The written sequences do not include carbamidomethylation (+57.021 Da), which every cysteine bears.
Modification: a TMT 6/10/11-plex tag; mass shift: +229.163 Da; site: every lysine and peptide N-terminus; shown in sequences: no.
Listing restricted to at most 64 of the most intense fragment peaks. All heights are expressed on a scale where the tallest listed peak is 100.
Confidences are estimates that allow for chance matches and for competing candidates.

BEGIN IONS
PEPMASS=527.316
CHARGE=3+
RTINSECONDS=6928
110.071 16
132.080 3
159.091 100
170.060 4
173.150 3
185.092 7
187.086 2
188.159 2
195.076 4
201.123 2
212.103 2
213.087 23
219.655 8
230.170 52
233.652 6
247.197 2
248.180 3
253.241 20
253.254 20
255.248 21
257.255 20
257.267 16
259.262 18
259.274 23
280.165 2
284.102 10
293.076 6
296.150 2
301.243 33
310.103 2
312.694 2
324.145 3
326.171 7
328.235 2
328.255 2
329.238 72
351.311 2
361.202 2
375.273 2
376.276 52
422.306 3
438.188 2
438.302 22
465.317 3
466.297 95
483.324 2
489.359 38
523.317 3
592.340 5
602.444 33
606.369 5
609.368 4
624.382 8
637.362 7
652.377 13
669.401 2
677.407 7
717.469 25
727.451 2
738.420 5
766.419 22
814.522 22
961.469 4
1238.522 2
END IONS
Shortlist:
1) VHWNPDLLK: 0.99
PTMs: only the fixed ones; Elemental formula: C69[13C]8H120N16[15N]2O17; Calculated monoisotopic mass: 1578.9288 Da; Matched intensity: 73%; Measured neutral mass: 1578.926 Da; Order taken from the database: none
Assigned peaks:
* 110.071 = immonium H
* 159.091 = immonium W
* 185.092 = internal PD-CO
* 212.103 = internal NP
* 213.087 = internal PD
* 230.170 = tag ion
* 233.652 = b2++
* 296.150 = internal HW-CO
* 301.243 = a1
* 324.145 = internal HW
* 326.171 = internal PDL
* 329.238 = b1
* 376.276 = y1
* 438.188 = internal HWN
* 438.302 = a2
* 466.297 = b2
* 489.359 = y2
* 602.444 = y3
* 624.382 = a3
* 652.377 = b3
* 717.469 = y4
* 738.420 = a4
* 766.419 = b4
* 814.522 = y5
* 961.469 = b6-NH3

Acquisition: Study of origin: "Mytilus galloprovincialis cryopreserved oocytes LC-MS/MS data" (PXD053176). The sample comes from Mytilus galloprovincialis. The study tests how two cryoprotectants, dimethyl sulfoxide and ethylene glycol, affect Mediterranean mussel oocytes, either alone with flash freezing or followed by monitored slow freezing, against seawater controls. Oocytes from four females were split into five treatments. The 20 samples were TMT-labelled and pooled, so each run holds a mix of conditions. Sample details: material: oocytes; multiplexed conditions: seawater control, DMSO 1.5 M, ethylene glycol 1.5 M, each cryoprotectant with flash freezing or monitored slow freezing; fraction: 7. Digestion enzyme: trypsin. The data come from LTQ Orbitrap Elite.